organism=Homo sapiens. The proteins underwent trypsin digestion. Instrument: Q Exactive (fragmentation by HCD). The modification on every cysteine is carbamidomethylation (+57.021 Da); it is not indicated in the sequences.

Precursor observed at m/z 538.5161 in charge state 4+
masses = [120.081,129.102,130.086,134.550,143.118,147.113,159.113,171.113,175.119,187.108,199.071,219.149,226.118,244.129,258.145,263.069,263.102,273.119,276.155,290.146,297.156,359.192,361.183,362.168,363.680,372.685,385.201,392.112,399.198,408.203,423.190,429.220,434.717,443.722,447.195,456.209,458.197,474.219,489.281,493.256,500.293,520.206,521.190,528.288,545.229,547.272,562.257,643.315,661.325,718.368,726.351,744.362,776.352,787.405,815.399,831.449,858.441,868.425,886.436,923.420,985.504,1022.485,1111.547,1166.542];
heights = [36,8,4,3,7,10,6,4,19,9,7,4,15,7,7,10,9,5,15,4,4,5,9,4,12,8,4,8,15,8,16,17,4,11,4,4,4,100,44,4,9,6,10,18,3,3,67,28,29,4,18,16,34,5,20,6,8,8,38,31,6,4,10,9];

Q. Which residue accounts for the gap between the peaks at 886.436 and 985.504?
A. Spacing 99.068 -> valine (V), residue mass 99.068.

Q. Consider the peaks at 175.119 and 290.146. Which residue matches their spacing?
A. Difference 115.027, in line with aspartate (D) (residue mass 115.027).

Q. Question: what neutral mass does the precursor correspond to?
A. By the relation M = (m/z − 1.00728) × 4, M is 2150.035 Da.

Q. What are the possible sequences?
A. RGTGGVDTAAVGSVFDVSNADR (near certain)

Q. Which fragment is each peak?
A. y5 (562.257); b10 (886.436); imm(F) (120.081); y7 (776.352); y8 (923.420); y6 (661.325); b7 (643.315); b9 (815.399); y1 (175.119); b6 (528.288); b8-H2O (726.351); b5 (429.220); b8 (744.362); int. TAA-H2O (226.118); b9-H2O++ (399.198); b8-H2O++ (363.680); b10++ (443.722); b13-H2O (1111.547); a6 (500.293); y11 (1166.542); y3 (361.183); int. FD (263.102); int. SV (187.108); b8++ (372.685); b10-H2O (868.425); b9++ (408.203); a10 (858.441); int. AV-CO (143.118); int. TAA (244.129); int. SV-CO (159.113); b11 (985.504); y2-NH3 (273.119); a9 (787.405); int. AV (171.113); y4-NH3 (458.197); b10-H2O++ (434.717); y9 (1022.485); b11++ (493.256); y2 (290.146); int. VFD (362.168); y5-NH3 (545.229)